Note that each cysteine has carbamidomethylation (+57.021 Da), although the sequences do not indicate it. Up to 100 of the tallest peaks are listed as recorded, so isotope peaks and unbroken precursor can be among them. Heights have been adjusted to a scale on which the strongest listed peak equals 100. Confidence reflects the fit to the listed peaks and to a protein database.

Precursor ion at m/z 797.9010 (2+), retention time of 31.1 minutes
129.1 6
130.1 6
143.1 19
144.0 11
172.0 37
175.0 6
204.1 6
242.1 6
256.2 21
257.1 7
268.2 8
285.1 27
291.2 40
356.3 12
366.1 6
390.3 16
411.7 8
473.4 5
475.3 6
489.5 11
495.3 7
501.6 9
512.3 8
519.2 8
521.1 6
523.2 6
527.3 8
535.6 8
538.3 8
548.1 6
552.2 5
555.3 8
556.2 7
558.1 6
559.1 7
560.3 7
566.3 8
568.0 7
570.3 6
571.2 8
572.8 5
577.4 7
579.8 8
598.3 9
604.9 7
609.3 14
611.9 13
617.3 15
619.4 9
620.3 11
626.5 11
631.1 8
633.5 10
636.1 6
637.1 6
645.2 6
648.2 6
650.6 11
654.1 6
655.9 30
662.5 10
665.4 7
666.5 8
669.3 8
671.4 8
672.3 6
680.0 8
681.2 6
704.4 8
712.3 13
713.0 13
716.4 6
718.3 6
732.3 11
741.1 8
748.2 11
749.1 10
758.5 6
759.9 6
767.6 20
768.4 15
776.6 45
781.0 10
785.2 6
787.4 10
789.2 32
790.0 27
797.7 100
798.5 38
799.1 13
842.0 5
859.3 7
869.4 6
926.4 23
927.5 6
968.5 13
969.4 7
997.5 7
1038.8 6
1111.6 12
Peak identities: 129.1 (y1-H2O); 130.1 (y1-NH3); 172.0 (b1); 204.1 (y2); 268.2 (b2-NH3); 285.1 (b2); 291.2 (y3); 356.3 (b3); 390.3 (y4); 560.3 (y6); 570.3 (a5); 598.3 (b5); 617.3 (y7); 620.3 (y13^2); 655.9 (y14^2); 669.3 (b6); 712.3 (y15^2); 732.3 (y8); 789.2 (parent-H2O^2); 869.4 (y9); 926.4 (y10); 927.5 (y10 iso1); 997.5 (y11); 1111.6 (y12)
Top candidate: [Carbamyl]-QIAQNAGHDGAVVSGK (confidence 0.90)
Chemical formula: C65H107N23O24
Precursor mass error: +0.9 ppm
Explained intensity: 30%
Bonds covered: 13 of 15
Protein match: Chaperonin GroEL (groL, A0ABU5LUD5)
Residues: 453-468

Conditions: Species listed for the study: Rhizobium sp. Leaf68 and Sphingomonas sp. Leaf257. Proteins were digested with trypsin. Instrument = Orbitrap Fusion; fragmentation = HCD. MS2 resolution: low (0.5 m/z tolerance).